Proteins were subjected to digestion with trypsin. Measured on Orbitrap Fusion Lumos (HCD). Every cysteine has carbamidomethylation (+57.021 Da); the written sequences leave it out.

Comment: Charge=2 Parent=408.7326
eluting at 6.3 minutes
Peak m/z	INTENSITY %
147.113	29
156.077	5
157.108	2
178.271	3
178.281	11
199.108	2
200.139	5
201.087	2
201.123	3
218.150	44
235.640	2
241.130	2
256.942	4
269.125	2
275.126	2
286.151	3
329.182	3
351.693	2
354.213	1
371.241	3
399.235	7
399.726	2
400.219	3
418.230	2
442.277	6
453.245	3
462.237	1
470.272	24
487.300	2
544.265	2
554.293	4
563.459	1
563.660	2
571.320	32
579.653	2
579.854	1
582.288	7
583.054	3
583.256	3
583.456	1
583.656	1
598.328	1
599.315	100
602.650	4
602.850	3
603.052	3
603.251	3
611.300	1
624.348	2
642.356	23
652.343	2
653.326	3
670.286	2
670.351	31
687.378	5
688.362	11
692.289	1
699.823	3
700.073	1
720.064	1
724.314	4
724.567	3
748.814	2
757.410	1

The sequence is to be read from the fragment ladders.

Precursor (2+) at m/z 408.7326: neutral mass 815.451 Da.

y series, C-terminal residue first, counted from water plus a proton (19.018):
y1 147.113: +128.095 = K
y2 218.150: +71.037 = A
y4 418.230: +200.080 = a gap that could be A + E
The whole peptide (MH+) lies 398.23 above the last y ion, matching an unread stretch

b series | from N-terminus | start H+ (1.007):
b2 286.151: +285.144 = a gap that could be E + R, or V + W
b3 399.235: +113.084 = L/I
b4 470.272: +71.037 = A
b5 599.315: +129.043 = E
b6 670.351: +71.036 = A
Going from the last b ion to the whole peptide (MH+ minus water): 128.10 = K

These singly charged ions give only part of the sequence: <285.144>LAEAK. Leu and Ile weigh the same, so both are written L.

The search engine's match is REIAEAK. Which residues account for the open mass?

RE weighs 285.144, for the gap of 285.144.
Whole peptide: calculated 815.450 Da, measured 815.451.

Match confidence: high
Peak assignments: 147.113: y1, 218.150: y2, 418.230: y4, 286.151: b2, 399.235: b3, 470.272: b4, 235.640: b4²⁺, 599.315: b5, 670.351: b6, 200.139: y2-H2O, 201.123: y2-NH3, 329.182: y3-H2O, 269.125: b2-NH3, 453.245: b4-NH3, 582.288: b5-NH3, 652.343: b6-H2O, 653.326: b6-NH3, 371.241: a3, 442.277: a4, 571.320: a5, 642.356: a6, 399.726: p-H2O²⁺, 400.219: p-NH3²⁺, 201.087: internal-AE